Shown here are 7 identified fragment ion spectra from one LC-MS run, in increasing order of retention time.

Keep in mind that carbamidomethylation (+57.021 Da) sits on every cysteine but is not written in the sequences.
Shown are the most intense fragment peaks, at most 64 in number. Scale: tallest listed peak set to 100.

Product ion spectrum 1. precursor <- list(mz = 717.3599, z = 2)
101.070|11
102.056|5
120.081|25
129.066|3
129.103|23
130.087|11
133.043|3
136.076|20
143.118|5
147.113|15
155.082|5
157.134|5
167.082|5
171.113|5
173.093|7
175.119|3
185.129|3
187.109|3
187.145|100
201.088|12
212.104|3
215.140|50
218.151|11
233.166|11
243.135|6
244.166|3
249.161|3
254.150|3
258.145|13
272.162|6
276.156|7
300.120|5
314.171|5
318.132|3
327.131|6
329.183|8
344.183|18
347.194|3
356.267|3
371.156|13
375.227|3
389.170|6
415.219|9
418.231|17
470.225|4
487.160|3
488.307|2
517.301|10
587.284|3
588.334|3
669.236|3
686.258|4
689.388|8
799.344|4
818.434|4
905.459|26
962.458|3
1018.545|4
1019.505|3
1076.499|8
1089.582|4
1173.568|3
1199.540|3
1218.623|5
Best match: LFPNDCQALVEK
Match confidence: 0.99
Bonds covered: 8 of 11
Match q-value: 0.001
From protein: Coenzyme F420:L-glutamate ligase-like domain-containing protein (HMPREF9195_01228, A0AA87TF00)
Residues the ladder does not order: L1-F2, C6-A8
Labelled peaks:
101.070|11 (Q immonium)
102.056|5 (E immonium)
120.081|25 (F immonium)
129.066|3 (n/a)
129.103|23 (y1-H2O)
130.087|11 (y1-NH3)
133.043|3 (C(cam) immonium)
136.076|20 (n/a)
143.118|5 (n/a)
147.113|15 (y1)
155.082|5 (n/a)
157.134|5 (n/a)
167.082|5 (n/a)
171.113|5 (n/a)
173.093|7 (n/a)
175.119|3 (n/a)
185.129|3 (n/a)
187.109|3 (n/a)
187.145|100 (n/a)
201.088|12 (n/a)
212.104|3 (n/a)
215.140|50 (n/a)
218.151|11 (n/a)
233.166|11 (a2)
243.135|6 (n/a)
244.166|3 (n/a)
249.161|3 (n/a)
254.150|3 (n/a)
258.145|13 (y2-H2O)
272.162|6 (n/a)
276.156|7 (y2)
300.120|5 (n/a)
314.171|5 (n/a)
318.132|3 (n/a)
327.131|6 (n/a)
329.183|8 (n/a)
344.183|18 (n/a)
347.194|3 (n/a)
356.267|3 (n/a)
371.156|13 (n/a)
375.227|3 (y3)
389.170|6 (n/a)
415.219|9 (y7-H2O 2+)
418.231|17 (n/a)
470.225|4 (n/a)
487.160|3 (n/a)
488.307|2 (y4)
517.301|10 (n/a)
587.284|3 (b5)
588.334|3 (n/a)
669.236|3 (n/a)
686.258|4 (n/a)
689.388|8 (n/a)
799.344|4 (n/a)
818.434|4 (n/a)
905.459|26 (n/a)
962.458|3 (y8)
1018.545|4 (n/a)
1019.505|3 (n/a)
1076.499|8 (y9)
1089.582|4 (n/a)
1173.568|3 (y10)
1199.540|3 (n/a)
1218.623|5 (n/a)
Likely co-fragmented peptide: TLEAISETAVAEAK (2+), giving b2 215.140, y2 218.151, b3 344.183, y3 347.194, y4 418.231, y5 517.301, y6 588.334, y7 689.388, y9 905.459, y10 1018.545, y11 1089.582, y12 1218.623

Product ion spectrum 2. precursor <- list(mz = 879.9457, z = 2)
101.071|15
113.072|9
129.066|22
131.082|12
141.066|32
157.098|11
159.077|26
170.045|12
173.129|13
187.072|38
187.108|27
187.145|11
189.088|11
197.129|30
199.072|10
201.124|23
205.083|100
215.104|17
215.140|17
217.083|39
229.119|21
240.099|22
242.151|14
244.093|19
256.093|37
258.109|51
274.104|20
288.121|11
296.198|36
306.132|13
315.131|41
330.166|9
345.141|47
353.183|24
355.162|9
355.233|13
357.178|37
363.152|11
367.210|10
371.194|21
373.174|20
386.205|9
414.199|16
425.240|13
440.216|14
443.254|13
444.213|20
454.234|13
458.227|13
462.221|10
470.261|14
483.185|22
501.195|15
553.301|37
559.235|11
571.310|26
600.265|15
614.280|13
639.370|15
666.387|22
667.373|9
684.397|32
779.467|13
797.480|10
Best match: LTVEQLLGEGAADVGTDA
Match confidence: 0.99
Bonds covered: 9 of 17
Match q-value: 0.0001
From protein: Trigger factor (tig, A0AA87TGH7)
Residues the ladder does not order: L1-T2, V3-E4, G8-D13, D17-A18
Labelled peaks:
101.071|15 (Q immonium)
113.072|9 (n/a)
129.066|22 (n/a)
131.082|12 (n/a)
141.066|32 (n/a)
157.098|11 (n/a)
159.077|26 (n/a)
170.045|12 (n/a)
173.129|13 (n/a)
187.072|38 (y2-H2O)
187.108|27 (n/a)
187.145|11 (a2)
189.088|11 (n/a)
197.129|30 (b2-H2O)
199.072|10 (n/a)
201.124|23 (n/a)
205.083|100 (y2)
215.104|17 (n/a)
215.140|17 (b2)
217.083|39 (n/a)
229.119|21 (n/a)
240.099|22 (int. EGA-H2O)
242.151|14 (n/a)
244.093|19 (int. GEG)
256.093|37 (int. GTD-H2O)
258.109|51 (int. EGA)
274.104|20 (int. GTD)
288.121|11 (y3-H2O)
296.198|36 (b3-H2O)
306.132|13 (y3)
315.131|41 (int. GEGA)
330.166|9 (int. TVE)
345.141|47 (y4-H2O)
353.183|24 (int. EQL-H2O)
355.162|9 (n/a)
355.233|13 (int. QLL)
357.178|37 (int. VEQ)
363.152|11 (y4)
367.210|10 (n/a)
371.194|21 (int. EQL)
373.174|20 (int. DVGT)
386.205|9 (n/a)
414.199|16 (n/a)
425.240|13 (b4-H2O)
440.216|14 (n/a)
443.254|13 (b4)
444.213|20 (y5-H2O)
454.234|13 (n/a)
458.227|13 (int. TVEQ)
462.221|10 (y5)
470.261|14 (int. VEQL)
483.185|22 (n/a)
501.195|15 (n/a)
553.301|37 (b5-H2O)
559.235|11 (y6-H2O)
571.310|26 (b5)
600.265|15 (n/a)
614.280|13 (n/a)
639.370|15 (n/a)
666.387|22 (b6-H2O)
667.373|9 (b6-NH3)
684.397|32 (b6)
779.467|13 (b7-H2O)
797.480|10 (b7)

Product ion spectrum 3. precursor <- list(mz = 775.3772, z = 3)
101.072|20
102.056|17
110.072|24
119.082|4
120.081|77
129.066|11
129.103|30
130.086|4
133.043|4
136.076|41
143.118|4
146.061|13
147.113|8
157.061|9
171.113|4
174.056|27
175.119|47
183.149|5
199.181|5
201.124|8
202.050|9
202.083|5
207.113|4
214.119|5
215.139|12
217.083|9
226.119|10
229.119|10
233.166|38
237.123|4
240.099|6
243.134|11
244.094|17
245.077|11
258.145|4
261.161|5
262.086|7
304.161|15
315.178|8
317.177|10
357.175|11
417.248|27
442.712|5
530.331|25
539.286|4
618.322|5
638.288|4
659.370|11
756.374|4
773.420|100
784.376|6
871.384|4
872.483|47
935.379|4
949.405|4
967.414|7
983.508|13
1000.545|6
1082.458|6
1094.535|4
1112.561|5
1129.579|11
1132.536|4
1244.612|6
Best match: LFDKNM[Oxidation]SDLDEQVNEILER
Match confidence: 0.99
Bonds covered: 13 of 18
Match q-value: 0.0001
From protein: DNA-directed RNA polymerase subunit beta' (rpoC, A0AA87NRH8)
Residues the ladder does not order: L1-F2, D3-N5, M6-D8
Labelled peaks:
101.072|20 (Q immonium)
102.056|17 (E immonium)
110.072|24 (n/a)
119.082|4 (n/a)
120.081|77 (F immonium)
129.066|11 (n/a)
129.103|30 (n/a)
130.086|4 (n/a)
133.043|4 (n/a)
136.076|41 (n/a)
143.118|4 (n/a)
146.061|13 (n/a)
147.113|8 (n/a)
157.061|9 (n/a)
171.113|4 (n/a)
174.056|27 (n/a)
175.119|47 (y1)
183.149|5 (n/a)
199.181|5 (n/a)
201.124|8 (int. DL-CO)
202.050|9 (n/a)
202.083|5 (n/a)
207.113|4 (n/a)
214.119|5 (int. VN)
215.139|12 (int. EI-CO)
217.083|9 (int. DE-CO)
226.119|10 (n/a)
229.119|10 (int. DL)
233.166|38 (a2)
237.123|4 (n/a)
240.099|6 (n/a)
243.134|11 (int. EI)
244.094|17 (int. NE)
245.077|11 (int. DE)
258.145|4 (n/a)
261.161|5 (b2)
262.086|7 (int. NM[Oxidation])
304.161|15 (y2)
315.178|8 (n/a)
317.177|10 (n/a)
357.175|11 (int. EQV)
417.248|27 (y3)
442.712|5 (n/a)
530.331|25 (y4)
539.286|4 (n/a)
618.322|5 (b5)
638.288|4 (n/a)
659.370|11 (y5)
756.374|4 (y6-NH3)
773.420|100 (y6)
784.376|6 (n/a)
871.384|4 (n/a)
872.483|47 (y7)
935.379|4 (n/a)
949.405|4 (b8-H2O)
967.414|7 (b8)
983.508|13 (y8-NH3)
1000.545|6 (y8)
1082.458|6 (n/a)
1094.535|4 (n/a)
1112.561|5 (y9-NH3)
1129.579|11 (y9)
1132.536|4 (n/a)
1244.612|6 (y10)

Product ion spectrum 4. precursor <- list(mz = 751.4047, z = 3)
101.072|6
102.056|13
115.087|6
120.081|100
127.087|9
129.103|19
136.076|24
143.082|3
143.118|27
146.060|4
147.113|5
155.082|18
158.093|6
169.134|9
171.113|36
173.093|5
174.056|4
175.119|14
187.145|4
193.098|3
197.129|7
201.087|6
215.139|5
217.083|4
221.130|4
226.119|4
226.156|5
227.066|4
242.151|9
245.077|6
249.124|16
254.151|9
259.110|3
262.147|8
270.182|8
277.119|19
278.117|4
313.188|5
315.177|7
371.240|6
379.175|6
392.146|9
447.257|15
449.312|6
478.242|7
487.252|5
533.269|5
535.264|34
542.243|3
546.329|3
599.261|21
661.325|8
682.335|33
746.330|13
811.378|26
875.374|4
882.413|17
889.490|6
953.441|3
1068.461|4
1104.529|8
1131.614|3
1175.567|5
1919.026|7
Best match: VAVAATFDAM[Oxidation]KELTEIVGKDK
Match confidence: 0.90
Bonds covered: 5 of 20
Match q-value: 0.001
From protein: ABC transporter substrate-binding protein (HMPREF9195_00398, A0AA87TH68)
Residues the ladder does not order: V1-A2, A4-I16, G18-D20
Labelled peaks:
101.072|6 (n/a)
102.056|13 (E immonium)
115.087|6 (n/a)
120.081|100 (F immonium)
127.087|9 (n/a)
129.103|19 (y1-H2O)
136.076|24 (n/a)
143.082|3 (n/a)
143.118|27 (a2)
146.060|4 (n/a)
147.113|5 (y1)
155.082|18 (n/a)
158.093|6 (n/a)
169.134|9 (n/a)
171.113|36 (b2)
173.093|5 (n/a)
174.056|4 (n/a)
175.119|14 (n/a)
187.145|4 (n/a)
193.098|3 (n/a)
197.129|7 (n/a)
201.087|6 (n/a)
215.139|5 (n/a)
217.083|4 (n/a)
221.130|4 (n/a)
226.119|4 (n/a)
226.156|5 (n/a)
227.066|4 (n/a)
242.151|9 (int. AVA)
245.077|6 (n/a)
249.124|16 (n/a)
254.151|9 (n/a)
259.110|3 (n/a)
262.147|8 (n/a)
270.182|8 (b3)
277.119|19 (n/a)
278.117|4 (n/a)
313.188|5 (int. AVAA)
315.177|7 (n/a)
371.240|6 (n/a)
379.175|6 (n/a)
392.146|9 (n/a)
447.257|15 (y4)
449.312|6 (n/a)
478.242|7 (n/a)
487.252|5 (n/a)
533.269|5 (n/a)
535.264|34 (n/a)
542.243|3 (n/a)
546.329|3 (y5)
599.261|21 (n/a)
661.325|8 (n/a)
682.335|33 (n/a)
746.330|13 (n/a)
811.378|26 (n/a)
875.374|4 (n/a)
882.413|17 (n/a)
889.490|6 (n/a)
953.441|3 (n/a)
1068.461|4 (n/a)
1104.529|8 (n/a)
1131.614|3 (n/a)
1175.567|5 (n/a)
1919.026|7 (y18-CH4SO)

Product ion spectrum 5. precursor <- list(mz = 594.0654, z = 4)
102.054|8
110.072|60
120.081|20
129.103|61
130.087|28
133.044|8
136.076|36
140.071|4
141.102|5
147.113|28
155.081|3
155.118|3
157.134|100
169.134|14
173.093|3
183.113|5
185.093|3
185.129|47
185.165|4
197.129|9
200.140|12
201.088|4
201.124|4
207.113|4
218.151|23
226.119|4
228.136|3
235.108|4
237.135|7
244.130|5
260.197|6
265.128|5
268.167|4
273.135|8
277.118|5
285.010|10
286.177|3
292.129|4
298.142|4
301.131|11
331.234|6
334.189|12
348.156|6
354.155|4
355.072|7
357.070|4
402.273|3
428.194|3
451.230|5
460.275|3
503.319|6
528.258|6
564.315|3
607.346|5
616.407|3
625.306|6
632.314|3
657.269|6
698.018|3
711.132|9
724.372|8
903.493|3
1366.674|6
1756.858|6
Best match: AIVPVHYAGVSCEMDKITAIAK
Match confidence: 0.90
Bonds covered: 9 of 21
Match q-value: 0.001
From protein: TDP-4-keto-6-deoxy-D-glucose transaminase (HMPREF9195_00279, A0AA87NRI5)
Residues the ladder does not order: A1-I2, V3-H6, Y7-V10, S11-K16
Labelled peaks:
102.054|8 (E immonium)
110.072|60 (H immonium)
120.081|20 (n/a)
129.103|61 (y1-H2O)
130.087|28 (y1-NH3)
133.044|8 (C(cam) immonium)
136.076|36 (Y immonium)
140.071|4 (n/a)
141.102|5 (n/a)
147.113|28 (y1)
155.081|3 (int. TA-H2O)
155.118|3 (n/a)
157.134|100 (a2)
169.134|14 (int. VP-CO)
173.093|3 (int. TA)
183.113|5 (n/a)
185.093|3 (n/a)
185.129|47 (b2)
185.165|4 (n/a)
197.129|9 (int. VP)
200.140|12 (y2-H2O)
201.088|4 (n/a)
201.124|4 (y2-NH3)
207.113|4 (int. YA-CO)
218.151|23 (y2)
226.119|4 (n/a)
228.136|3 (int. AGV)
235.108|4 (int. YA)
237.135|7 (int. VH)
244.130|5 (int. DK)
260.197|6 (n/a)
265.128|5 (n/a)
268.167|4 (int. ITA-H2O)
273.135|8 (int. HY-CO)
277.118|5 (n/a)
285.010|10 (n/a)
286.177|3 (int. ITA)
292.129|4 (int. YAG)
298.142|4 (n/a)
301.131|11 (int. HY)
331.234|6 (y3)
334.189|12 (int. PVH)
348.156|6 (n/a)
354.155|4 (n/a)
355.072|7 (n/a)
357.070|4 (n/a)
402.273|3 (y4)
428.194|3 (n/a)
451.230|5 (n/a)
460.275|3 (n/a)
503.319|6 (y5)
528.258|6 (n/a)
564.315|3 (n/a)
607.346|5 (n/a)
616.407|3 (y6)
625.306|6 (n/a)
632.314|3 (n/a)
657.269|6 (n/a)
698.018|3 (n/a)
711.132|9 (n/a)
724.372|8 (y13-H2O 2+)
903.493|3 (n/a)
1366.674|6 (y12)
1756.858|6 (y16)

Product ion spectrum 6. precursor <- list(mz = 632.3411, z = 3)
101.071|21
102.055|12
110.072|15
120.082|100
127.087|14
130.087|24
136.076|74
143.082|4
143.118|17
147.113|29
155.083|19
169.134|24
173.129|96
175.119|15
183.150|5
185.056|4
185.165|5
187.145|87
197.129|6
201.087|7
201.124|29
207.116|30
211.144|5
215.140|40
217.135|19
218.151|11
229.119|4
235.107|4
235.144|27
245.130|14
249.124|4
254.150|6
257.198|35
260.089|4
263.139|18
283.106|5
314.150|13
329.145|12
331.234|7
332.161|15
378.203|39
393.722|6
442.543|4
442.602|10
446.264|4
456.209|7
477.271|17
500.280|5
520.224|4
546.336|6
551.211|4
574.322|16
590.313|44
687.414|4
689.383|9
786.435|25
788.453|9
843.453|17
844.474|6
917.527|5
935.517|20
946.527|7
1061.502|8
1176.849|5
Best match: TLYVIPFSMGPVGSDIAK
Match confidence: 0.99
Bonds covered: 12 of 17
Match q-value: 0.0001
From protein: Phosphoenolpyruvate carboxykinase [GTP] (pckG, A0AA87NJW4)
Residues the ladder does not order: T1-L2, I5-P6, F7-M9, G13-S14
Labelled peaks:
101.071|21 (n/a)
102.055|12 (n/a)
110.072|15 (n/a)
120.082|100 (F immonium)
127.087|14 (int. GP-CO)
130.087|24 (y1-NH3)
136.076|74 (Y immonium)
143.082|4 (n/a)
143.118|17 (n/a)
147.113|29 (y1)
155.083|19 (int. GP)
169.134|24 (n/a)
173.129|96 (n/a)
175.119|15 (n/a)
183.150|5 (int. IP-CO)
185.056|4 (n/a)
185.165|5 (n/a)
187.145|87 (a2)
197.129|6 (b2-H2O)
201.087|7 (n/a)
201.124|29 (y2-NH3)
207.116|30 (n/a)
211.144|5 (int. IP)
215.140|40 (b2)
217.135|19 (int. PF-CO)
218.151|11 (y2)
229.119|4 (int. DI)
235.107|4 (int. FS)
235.144|27 (int. YV-CO)
245.130|14 (int. PF)
249.124|4 (n/a)
254.150|6 (int. GPV)
257.198|35 (n/a)
260.089|4 (int. GSD)
263.139|18 (int. YV)
283.106|5 (n/a)
314.150|13 (int. PFS-H2O)
329.145|12 (n/a)
331.234|7 (y3)
332.161|15 (int. PFS)
378.203|39 (b3)
393.722|6 (y8 2+)
442.543|4 (n/a)
442.602|10 (n/a)
446.264|4 (y4)
456.209|7 (int. PVGSD)
477.271|17 (b4)
500.280|5 (n/a)
520.224|4 (int. PFSMG)
546.336|6 (n/a)
551.211|4 (n/a)
574.322|16 (n/a)
590.313|44 (y6)
687.414|4 (b6)
689.383|9 (y7)
786.435|25 (y8)
788.453|9 (n/a)
843.453|17 (y9)
844.474|6 (n/a)
917.527|5 (n/a)
935.517|20 (n/a)
946.527|7 (n/a)
1061.502|8 (n/a)
1176.849|5 (n/a)

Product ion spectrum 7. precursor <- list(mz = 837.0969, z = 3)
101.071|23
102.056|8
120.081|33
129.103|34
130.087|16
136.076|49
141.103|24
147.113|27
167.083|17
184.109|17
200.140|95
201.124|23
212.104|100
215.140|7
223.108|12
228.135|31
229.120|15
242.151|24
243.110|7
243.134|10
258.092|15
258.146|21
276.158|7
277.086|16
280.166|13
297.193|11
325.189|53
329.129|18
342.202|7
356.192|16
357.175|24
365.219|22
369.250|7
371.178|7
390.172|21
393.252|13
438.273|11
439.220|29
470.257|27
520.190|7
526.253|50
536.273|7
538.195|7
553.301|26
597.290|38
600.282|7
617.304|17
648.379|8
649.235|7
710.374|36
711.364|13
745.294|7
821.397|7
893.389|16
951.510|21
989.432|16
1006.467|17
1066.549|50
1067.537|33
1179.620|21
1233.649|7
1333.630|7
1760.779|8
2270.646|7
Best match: NIQNFM[Oxidation]ELPNLIDIQLASYEK
Match confidence: 0.99
Bonds covered: 14 of 20
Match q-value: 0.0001
From protein: DNA-directed RNA polymerase subunit beta (rpoB, A0AA87NM94)
Residues the ladder does not order: N1-I2, N4-F5, M6-E7, P9-L11, I14-Q15
Labelled peaks:
101.071|23 (Q immonium)
102.056|8 (E immonium)
120.081|33 (F immonium)
129.103|34 (y1-H2O)
130.087|16 (y1-NH3)
136.076|49 (Y immonium)
141.103|24 (n/a)
147.113|27 (y1)
167.083|17 (n/a)
184.109|17 (int. PN-CO)
200.140|95 (a2)
201.124|23 (int. ID-CO)
212.104|100 (int. PN)
215.140|7 (int. EL-CO)
223.108|12 (n/a)
228.135|31 (b2)
229.120|15 (int. ID)
242.151|24 (int. IQ)
243.110|7 (int. QN)
243.134|10 (int. EL)
258.092|15 (n/a)
258.146|21 (y2-H2O)
276.158|7 (y2)
277.086|16 (int. M[Oxidation]E)
280.166|13 (n/a)
297.193|11 (n/a)
325.189|53 (int. LPN)
329.129|18 (n/a)
342.202|7 (int. LID)
356.192|16 (b3)
357.175|24 (n/a)
365.219|22 (n/a)
369.250|7 (n/a)
371.178|7 (n/a)
390.172|21 (int. M[Oxidation]EL)
393.252|13 (n/a)
438.273|11 (int. LPNL)
439.220|29 (y3)
470.257|27 (n/a)
520.190|7 (n/a)
526.253|50 (y4)
536.273|7 (n/a)
538.195|7 (int. NFM[Oxidation]E)
553.301|26 (int. PNLID)
597.290|38 (y5)
600.282|7 (b5-NH3)
617.304|17 (b5)
648.379|8 (n/a)
649.235|7 (n/a)
710.374|36 (y6)
711.364|13 (n/a)
745.294|7 (n/a)
821.397|7 (y7-NH3)
893.389|16 (b7)
951.510|21 (y8)
989.432|16 (b8-NH3)
1006.467|17 (b8)
1066.549|50 (y9)
1067.537|33 (n/a)
1179.620|21 (y10)
1233.649|7 (n/a)
1333.630|7 (n/a)
1760.779|8 (n/a)
2270.646|7 (n/a)

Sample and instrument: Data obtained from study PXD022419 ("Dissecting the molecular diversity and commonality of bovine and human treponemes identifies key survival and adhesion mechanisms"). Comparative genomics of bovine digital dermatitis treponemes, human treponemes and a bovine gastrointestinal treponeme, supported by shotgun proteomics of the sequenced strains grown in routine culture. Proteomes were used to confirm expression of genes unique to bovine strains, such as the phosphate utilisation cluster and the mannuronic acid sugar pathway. Enzyme: trypsin. Measurements were performed with Q Exactive as the instrument.